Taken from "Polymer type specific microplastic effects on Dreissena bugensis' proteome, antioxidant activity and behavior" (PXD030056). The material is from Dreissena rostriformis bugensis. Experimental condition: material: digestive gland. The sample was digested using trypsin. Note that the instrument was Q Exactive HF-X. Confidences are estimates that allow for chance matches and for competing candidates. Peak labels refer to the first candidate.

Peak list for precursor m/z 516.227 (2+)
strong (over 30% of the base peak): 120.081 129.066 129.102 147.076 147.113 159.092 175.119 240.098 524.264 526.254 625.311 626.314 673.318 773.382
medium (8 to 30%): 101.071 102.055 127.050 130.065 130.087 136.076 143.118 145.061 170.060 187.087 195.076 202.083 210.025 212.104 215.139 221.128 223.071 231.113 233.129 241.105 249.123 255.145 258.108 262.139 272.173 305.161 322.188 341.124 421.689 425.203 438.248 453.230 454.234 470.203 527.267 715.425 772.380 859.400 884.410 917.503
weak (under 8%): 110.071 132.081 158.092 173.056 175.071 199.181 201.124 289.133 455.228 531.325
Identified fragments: y1 +K = 147.113 | y2 +D = 262.139 | y3 +Y = 425.203 | y4 +T = 526.254 | y5 +F = 673.318 | y6 +W = 859.400 | b2 +GD = 173.056 | y1-18 = 129.102 | y1-17 = 130.087 | y6-17(2+) = 421.689 | b3-18 = 341.124 | a2 = 145.061 | imm F = 120.081 | imm Y = 136.076 | imm W = 159.092
Candidate peptides:
1) GDWFTYDK (confident)
Modified residues: none
Molecular formula: C49H62N10O15
Calculated mass: 1030.4396 Da
Intensity explained: 35%
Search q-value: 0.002
Source protein: Phospholipase B-like (DPMN_083818, A0A9D4BIT9)
Position in protein: 396-403
Residues the ladder does not order: G1-D2